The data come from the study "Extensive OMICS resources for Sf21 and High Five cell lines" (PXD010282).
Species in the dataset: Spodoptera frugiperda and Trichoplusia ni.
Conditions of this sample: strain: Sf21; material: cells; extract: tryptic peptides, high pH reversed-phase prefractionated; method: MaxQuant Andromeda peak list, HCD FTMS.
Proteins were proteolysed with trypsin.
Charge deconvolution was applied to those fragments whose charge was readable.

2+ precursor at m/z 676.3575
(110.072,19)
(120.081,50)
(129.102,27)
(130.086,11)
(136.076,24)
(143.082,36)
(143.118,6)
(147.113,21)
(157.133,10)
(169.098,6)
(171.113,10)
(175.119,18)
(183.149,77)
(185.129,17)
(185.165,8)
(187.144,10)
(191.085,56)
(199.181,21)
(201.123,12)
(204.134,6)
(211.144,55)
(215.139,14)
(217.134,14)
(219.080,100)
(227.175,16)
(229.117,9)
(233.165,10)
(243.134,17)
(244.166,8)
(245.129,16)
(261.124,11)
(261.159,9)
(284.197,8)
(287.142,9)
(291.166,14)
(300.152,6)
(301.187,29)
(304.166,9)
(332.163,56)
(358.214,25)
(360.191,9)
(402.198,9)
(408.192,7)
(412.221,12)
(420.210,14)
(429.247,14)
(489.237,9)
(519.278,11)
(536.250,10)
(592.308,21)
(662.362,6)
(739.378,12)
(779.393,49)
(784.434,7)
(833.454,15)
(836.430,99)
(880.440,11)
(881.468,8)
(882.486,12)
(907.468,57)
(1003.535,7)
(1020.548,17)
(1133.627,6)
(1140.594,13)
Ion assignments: 147.113: y1; 244.166: y2; 301.187: y3; 429.247: y4; 592.308: y5; 739.378: y6; 836.430: y7; 907.468: y8; 1020.548: y9; 1133.627: y10; 219.080: b2; 332.163: b3; 129.102: y1-H2O; 130.086: y1-NH3; 412.221: y4-NH3; 191.085: a2; 304.166: a3; 157.133: internal-IA-CO; 169.098: internal-AP; 185.129: internal-IA; 199.181: internal-LI-CO; 217.134: internal-PF-CO; 227.175: internal-LI; 245.129: internal-PF; 358.214: internal-MLI; 408.192: internal-PFY; 536.250: internal-PFYQ; 120.081: immonium F; 136.076: immonium Y
Interpretation: SMLIAPFYQGPK
Assignment confidence: 99%
Runners-up: none
Modifications: none; Calculated mass: 1350.7006 Da; Precursor error: -0.1 ppm; Matched intensity: 59%; Bonds covered: 10 of 11